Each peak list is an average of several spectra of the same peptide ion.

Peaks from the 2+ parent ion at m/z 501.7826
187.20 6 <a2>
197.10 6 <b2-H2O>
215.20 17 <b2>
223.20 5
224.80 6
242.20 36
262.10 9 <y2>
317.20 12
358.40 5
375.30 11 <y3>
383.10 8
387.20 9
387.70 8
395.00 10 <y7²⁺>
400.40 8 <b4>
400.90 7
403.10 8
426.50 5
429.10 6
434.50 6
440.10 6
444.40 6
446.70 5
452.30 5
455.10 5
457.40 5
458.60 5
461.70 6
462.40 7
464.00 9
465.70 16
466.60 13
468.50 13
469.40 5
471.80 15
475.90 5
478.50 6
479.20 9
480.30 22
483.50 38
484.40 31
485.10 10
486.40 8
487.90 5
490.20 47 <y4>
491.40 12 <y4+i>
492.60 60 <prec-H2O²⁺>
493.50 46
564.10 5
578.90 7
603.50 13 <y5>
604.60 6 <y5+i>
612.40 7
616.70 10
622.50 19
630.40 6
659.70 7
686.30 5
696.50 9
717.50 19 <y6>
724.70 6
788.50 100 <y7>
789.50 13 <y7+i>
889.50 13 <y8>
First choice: ITANLDISR
Reliability: 99%
Other contenders: nothing close
Intensity explained: 41%
Bond coverage: 7 of 8
Protein: Adenylate cyclase (cyr1, P14605)
Location: 406-414
Organism: Schizosaccharomyces pombe

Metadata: Source species: Schizosaccharomyces pombe. Fragment ions were generated by CID. Expect fragment mass errors of up to 0.5 m/z.